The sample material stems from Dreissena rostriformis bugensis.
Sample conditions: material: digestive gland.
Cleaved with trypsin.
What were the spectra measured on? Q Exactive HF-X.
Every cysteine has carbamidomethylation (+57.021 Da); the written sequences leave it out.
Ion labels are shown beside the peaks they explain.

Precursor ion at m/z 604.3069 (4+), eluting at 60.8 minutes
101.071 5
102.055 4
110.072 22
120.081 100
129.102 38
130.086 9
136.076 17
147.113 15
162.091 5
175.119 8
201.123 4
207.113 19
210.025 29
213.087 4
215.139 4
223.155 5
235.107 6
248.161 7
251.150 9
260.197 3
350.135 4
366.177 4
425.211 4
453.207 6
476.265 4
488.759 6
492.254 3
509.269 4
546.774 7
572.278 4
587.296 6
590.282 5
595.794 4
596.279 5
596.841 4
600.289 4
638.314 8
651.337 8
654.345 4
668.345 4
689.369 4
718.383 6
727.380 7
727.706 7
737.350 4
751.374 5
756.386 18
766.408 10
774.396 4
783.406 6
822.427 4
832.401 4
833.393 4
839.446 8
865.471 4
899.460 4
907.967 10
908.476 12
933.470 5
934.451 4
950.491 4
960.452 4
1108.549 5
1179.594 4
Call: none found